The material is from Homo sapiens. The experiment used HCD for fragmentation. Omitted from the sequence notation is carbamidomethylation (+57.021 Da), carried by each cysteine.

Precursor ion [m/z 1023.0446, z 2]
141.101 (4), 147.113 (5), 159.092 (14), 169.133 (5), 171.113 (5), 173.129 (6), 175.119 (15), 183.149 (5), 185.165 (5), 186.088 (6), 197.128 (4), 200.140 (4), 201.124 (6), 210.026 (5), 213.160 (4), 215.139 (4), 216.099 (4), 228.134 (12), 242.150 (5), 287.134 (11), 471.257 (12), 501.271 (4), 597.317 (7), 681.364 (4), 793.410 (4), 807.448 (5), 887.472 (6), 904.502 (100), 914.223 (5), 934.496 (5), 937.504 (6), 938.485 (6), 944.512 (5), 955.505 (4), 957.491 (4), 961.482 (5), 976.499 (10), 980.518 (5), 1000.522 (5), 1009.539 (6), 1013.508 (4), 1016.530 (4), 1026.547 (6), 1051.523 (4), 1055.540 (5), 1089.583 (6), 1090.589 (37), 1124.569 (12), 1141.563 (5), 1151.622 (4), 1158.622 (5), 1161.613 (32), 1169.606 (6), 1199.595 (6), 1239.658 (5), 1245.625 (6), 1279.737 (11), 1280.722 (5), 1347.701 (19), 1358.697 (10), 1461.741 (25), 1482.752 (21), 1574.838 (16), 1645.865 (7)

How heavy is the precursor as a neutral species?
Take the m/z, subtract 1.00728, multiply what remains by 2, and you get 2044.075 Da.

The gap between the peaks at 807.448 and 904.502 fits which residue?
Subtraction gives 97.054, which matches the residue mass of proline (P) (97.053).

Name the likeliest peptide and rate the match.
TGQLALNWAWPPIFFGAR 0.99

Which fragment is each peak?
904.502 (y_8), 1090.589 (y_9), 1161.613 (y_10), 1461.741 (y_12), 1347.701 (y_11), 1574.838 (y_13), 175.119 (y_1), 159.092 (Imm-W), 1124.569 (b_10-NH3), 471.257 (b_5), 228.134 (int LN), 287.134 (b_3), 597.317 (y_5), 1645.865 (y_14), 937.504 (b_9-H2O), 186.088 (int GQ), 887.472 (y_8-NH3), 938.485 (b_9-NH3), 242.150 (int QL), 807.448 (y_7), 1141.563 (b_10), 681.364 (b_7-NH3), 955.505 (b_9), 200.140 (int LN-CO)

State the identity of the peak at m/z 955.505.
The annotation at m/z 955.505 is b_9, which stands for the first 9 residues (TGQLALNWA), charge 1+.

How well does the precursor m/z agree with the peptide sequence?
That is an error of +3.1 ppm, since the calculated m/z is 1023.0414.

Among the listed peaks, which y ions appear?
y1, y5, y7, y8, y9, y10, y11, y12, y13 and y14.

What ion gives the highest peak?
The peak at m/z 904.502 belongs to y_8, i.e. the last 8 residues (PPIFFGAR), charge 1+.